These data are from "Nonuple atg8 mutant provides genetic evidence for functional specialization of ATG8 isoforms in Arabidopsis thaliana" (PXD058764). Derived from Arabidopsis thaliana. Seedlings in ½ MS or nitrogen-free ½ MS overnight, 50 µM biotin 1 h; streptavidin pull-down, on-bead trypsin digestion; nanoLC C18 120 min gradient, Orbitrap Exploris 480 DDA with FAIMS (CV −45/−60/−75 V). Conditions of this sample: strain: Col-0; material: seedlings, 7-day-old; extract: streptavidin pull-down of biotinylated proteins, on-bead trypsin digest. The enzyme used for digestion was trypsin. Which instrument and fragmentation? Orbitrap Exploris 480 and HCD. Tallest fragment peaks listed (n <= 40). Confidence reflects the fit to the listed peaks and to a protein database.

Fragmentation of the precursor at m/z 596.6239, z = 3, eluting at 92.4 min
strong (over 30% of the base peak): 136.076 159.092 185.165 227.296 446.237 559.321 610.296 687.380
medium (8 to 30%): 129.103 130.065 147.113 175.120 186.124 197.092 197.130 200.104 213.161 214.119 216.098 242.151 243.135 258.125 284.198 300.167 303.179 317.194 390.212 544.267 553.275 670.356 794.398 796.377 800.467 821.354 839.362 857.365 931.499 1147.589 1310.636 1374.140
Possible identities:
1. VNTYYSEMLQLEAAR	99%
Mods: none; Elemental formula: C78H122N20O26S; Monoisotopic mass: 1786.8560 Da; Precursor mass error: -3.4 ppm; Explained intensity: 51%; Residues whose order the peaks leave open: V1-N2, T3-Y4, S6-E7
Peaks accounted for: 136.076 is immonium Y, 175.120 is y1, 186.124 is a2, 197.092 is b2-NH3, 214.119 is b2, 216.098 is int NT, 242.151 is int LQ, 243.135 is int LE, 300.167 is y3-NH3, 317.194 is y3, 446.237 is y4, 559.321 is y5, 670.356 is y6-NH3, 687.380 is y6, 800.467 is y7, 839.362 is b7-H2O, 857.365 is b7, 931.499 is y8, 1147.589 is y10, 1310.636 is y11